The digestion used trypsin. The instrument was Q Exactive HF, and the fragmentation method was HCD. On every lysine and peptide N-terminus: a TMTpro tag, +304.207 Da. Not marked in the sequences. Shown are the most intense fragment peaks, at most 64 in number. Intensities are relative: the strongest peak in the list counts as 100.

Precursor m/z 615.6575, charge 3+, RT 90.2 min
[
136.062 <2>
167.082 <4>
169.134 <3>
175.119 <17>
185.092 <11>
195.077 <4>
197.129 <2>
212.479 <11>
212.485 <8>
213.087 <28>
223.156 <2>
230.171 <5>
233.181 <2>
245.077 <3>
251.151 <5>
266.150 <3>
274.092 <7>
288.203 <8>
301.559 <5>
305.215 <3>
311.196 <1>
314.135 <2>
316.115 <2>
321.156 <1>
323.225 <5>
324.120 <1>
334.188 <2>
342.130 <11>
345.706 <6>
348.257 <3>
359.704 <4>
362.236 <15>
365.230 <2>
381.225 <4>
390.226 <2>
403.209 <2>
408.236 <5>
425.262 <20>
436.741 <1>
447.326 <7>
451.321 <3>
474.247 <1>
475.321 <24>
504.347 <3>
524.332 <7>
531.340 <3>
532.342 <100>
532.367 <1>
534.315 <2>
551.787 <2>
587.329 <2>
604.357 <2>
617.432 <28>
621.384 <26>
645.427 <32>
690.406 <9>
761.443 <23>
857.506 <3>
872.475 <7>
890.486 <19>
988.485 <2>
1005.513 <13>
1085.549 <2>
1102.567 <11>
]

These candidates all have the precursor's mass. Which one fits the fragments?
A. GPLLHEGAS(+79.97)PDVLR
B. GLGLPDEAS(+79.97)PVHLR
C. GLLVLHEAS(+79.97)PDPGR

B, namely GLGLPDEAS(+79.97)PVHLR. b and y ions with a match: 3 for A, 11 for B and 3 for C.

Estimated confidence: confident, 99%
Matched peaks:
ion	m/z
b3	532.342
b4	645.427
PD internal	213.087
a4	617.432
y5	621.384
b2	475.321
y7-H3PO4	761.443
y3	425.262
y8-H3PO4	890.486
y1	175.119
b1	362.236
y9-H3PO4	1005.513
PDE internal	342.130
PD-CO internal	185.092
y10-H3PO4	1102.567
y6-H3PO4	690.406
y2	288.203
y4	524.332
a2	447.326
y6-H3PO4++	345.706
y3-NH3	408.236
HL internal	251.151
y7-H3PO4++	381.225
whole tag	305.215
b6	857.506
a3	504.347
PV-CO internal	169.134
DE internal	245.077
y10-H3PO4++	551.787
PVH internal	334.188
DEA internal	316.115
PV internal	197.129
y5-NH3	604.357
HL-CO internal	223.156
PDE-H2O internal	324.120
y5++	311.196